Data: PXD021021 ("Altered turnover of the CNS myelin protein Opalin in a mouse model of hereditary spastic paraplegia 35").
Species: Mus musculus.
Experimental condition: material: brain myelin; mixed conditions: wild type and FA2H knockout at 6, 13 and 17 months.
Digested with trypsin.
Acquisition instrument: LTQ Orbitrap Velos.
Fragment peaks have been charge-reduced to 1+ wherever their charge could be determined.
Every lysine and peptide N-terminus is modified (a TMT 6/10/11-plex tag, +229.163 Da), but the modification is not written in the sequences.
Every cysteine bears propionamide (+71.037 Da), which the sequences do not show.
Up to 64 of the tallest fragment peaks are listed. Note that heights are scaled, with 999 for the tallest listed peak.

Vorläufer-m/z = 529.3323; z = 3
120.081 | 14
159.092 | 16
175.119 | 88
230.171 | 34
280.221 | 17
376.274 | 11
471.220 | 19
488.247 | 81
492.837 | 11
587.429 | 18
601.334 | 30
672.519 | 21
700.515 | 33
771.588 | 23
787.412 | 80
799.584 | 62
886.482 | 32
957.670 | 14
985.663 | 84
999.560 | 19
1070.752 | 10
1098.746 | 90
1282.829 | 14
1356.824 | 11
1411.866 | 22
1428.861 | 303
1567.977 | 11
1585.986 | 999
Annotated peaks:
159.092,W immonium
175.119,y1
230.171,whole tag
471.220,y4-NH3
488.247,y4
587.429,b1
601.334,y5
672.519,a2
700.515,b2
771.588,a3
787.412,y6
799.584,b3
886.482,y7
957.670,a4
985.663,b4
999.560,y8
1070.752,a5
1098.746,b5
1282.829,b7
1411.866,b8
1585.986,prec
Shortlist:
- KLVWIPSER (confident, 99%)
PTMs: only the fixed ones
Calculated mass: 1584.9757 Da
Bonds covered: 7 of 8
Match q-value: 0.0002
Protein: Myosin-10 (Myh10, Q61879)
Taxon: Mus musculus
Measured neutral mass: 1584.975 Da